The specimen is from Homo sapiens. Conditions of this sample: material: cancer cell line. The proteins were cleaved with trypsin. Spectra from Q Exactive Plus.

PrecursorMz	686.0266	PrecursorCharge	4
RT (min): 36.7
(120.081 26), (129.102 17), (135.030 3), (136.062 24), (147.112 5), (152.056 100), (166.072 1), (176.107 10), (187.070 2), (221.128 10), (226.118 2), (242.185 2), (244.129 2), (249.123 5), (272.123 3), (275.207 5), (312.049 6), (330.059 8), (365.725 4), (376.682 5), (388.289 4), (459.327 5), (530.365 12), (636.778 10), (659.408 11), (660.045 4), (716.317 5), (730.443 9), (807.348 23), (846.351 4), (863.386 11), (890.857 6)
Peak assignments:
- 147.112: y1 +K
- 275.207: y2 +K
- 388.289: y3 +L
- 459.327: y4 +A
- 530.365: y5 +A
- 659.408: y6 +E
- 730.443: y7 +A
- 365.725: y7^2+
- 249.123: b2 +FT
- 863.386: b7
- 129.102: y1-H2O
- 890.857: y17-H3PO4^2+
- 221.128: a2
- 272.123: internal AEA
- 120.081: imm(F)
Potential peptides:
1. FTDKDQQPS[Phospho]GS[Phospho]EGEDDDAEAALKK (fairly confident)
Modified residues: phosphorylation on S9 and phosphorylation on S11
Theoretical neutral mass: 2740.0790 Da
Mass error: -0.6 ppm
Cleavages seen: 9 of 23
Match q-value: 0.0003
Protein match: THUMP domain-containing protein 1 (THUMPD1, Q9NXG2)
Protein positions: 78-101
Organism: Homo sapiens
Precursor neutral mass: 2740.077 Da
Stretches of unproven order: F1-T2, D3-Q7, P8-D17